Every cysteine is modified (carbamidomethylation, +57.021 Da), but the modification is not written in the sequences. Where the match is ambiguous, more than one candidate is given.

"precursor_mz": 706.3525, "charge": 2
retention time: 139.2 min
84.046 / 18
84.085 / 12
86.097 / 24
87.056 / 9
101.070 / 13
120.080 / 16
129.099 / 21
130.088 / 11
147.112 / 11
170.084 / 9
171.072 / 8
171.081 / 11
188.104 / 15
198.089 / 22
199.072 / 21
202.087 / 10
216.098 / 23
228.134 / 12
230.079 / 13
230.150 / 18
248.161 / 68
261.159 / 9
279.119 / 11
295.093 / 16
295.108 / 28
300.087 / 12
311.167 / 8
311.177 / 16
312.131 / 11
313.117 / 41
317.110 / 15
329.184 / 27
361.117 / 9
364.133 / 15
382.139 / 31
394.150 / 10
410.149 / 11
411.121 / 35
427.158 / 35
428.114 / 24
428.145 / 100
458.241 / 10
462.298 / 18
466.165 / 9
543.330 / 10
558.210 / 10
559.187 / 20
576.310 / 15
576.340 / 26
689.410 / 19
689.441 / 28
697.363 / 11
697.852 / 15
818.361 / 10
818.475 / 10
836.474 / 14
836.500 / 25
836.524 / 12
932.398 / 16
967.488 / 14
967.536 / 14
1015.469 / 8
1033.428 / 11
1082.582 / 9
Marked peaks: 147.112 is y1 | 248.161 is y2 | 462.298 is y4 | 576.340 is y5 | 689.410 is y6 | 836.500 is y7 | 967.536 is y8 | 1082.582 is y9 | 216.098 is b2 | 130.088 is y1-NH3 | 230.150 is y2-H2O | 818.475 is y7-H2O | 198.089 is b2-H2O | 199.072 is b2-NH3 | 312.131 is b3-H2O | 313.117 is b3-NH3 | 427.158 is b4-H2O | 428.145 is b4-NH3 | 558.210 is b5-H2O | 559.187 is b5-NH3 | 818.361 is b7-H2O | 932.398 is b8-H2O | 1033.428 is b9-H2O | 101.070 is a1 | 188.104 is a2 | 697.363 is parent-H2O++ | 697.852 is parent-NH3++ | 202.087 is SN internal | 228.134 is LN internal | 230.079 is ND internal | 261.159 is FL internal | 279.119 is MF internal | 311.177 is LNT-H2O internal | 317.110 is SND internal | 329.184 is LNT internal | 361.117 is NDM internal | 394.150 is DMF internal | 84.046 is imm Q-NH3 | 86.097 is imm L/I | 87.056 is imm N | 120.080 is imm F
Proposed peptide: QSNDMFLNTITK [very strong]
Mass error: +6.5 ppm
Share of listed intensity explained: 69%
Bonds covered: 9 of 11
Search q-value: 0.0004
Measured neutral mass: 1410.690 Da

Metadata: Source species: Xenopus laevis. Proteome analysis of blastocoel fluid from Xenopus laevis embryos to identify secreted proteins, using sensitive nanoLC-MS/MS with miniaturized spray columns. The sample was digested using trypsin.